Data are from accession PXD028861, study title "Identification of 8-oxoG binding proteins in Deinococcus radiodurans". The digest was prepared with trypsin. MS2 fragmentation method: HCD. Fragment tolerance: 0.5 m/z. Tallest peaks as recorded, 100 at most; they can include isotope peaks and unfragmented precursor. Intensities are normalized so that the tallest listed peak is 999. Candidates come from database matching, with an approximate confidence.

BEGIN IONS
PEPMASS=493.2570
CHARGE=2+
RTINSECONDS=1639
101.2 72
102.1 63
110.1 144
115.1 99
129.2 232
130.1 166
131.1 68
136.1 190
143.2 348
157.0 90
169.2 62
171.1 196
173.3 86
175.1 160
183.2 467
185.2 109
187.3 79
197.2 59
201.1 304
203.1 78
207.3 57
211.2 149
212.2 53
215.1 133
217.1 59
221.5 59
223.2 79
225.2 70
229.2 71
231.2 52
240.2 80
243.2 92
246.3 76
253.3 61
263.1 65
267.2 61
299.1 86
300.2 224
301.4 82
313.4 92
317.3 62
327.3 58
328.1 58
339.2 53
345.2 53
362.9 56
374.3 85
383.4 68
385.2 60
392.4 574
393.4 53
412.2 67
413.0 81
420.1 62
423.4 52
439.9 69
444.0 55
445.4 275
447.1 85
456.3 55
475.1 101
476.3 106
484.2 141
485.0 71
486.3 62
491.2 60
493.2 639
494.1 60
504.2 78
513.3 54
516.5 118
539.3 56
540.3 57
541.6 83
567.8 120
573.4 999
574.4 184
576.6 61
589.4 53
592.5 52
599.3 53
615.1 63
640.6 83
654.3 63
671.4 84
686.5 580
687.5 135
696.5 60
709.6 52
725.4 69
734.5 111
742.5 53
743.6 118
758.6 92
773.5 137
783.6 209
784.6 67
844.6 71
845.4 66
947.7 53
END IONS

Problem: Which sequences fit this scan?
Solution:
1. SDPLGAQAAR (0.99)

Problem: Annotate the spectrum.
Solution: y2 = 246.3, y3 = 317.3, y4 = 445.4, y5 = 516.5, y6 = 573.4, y7 = 686.5, y8 = 783.6, y8++ = 392.4, b2 = 203.1, b3 = 300.2, y2-NH3 = 229.2, b2-H2O = 185.2, y1 or a2 = 175.1, prec-H2O++ = 484.2, y6 isotope = 574.4, y7 isotope = 687.5, y8 isotope = 784.6

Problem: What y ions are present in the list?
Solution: y2, y3, y4, y5, y6, y7 and y8.

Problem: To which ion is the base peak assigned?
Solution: The peak at m/z 573.4 is y6: the last 6 residues (GAQAAR), charge 1+.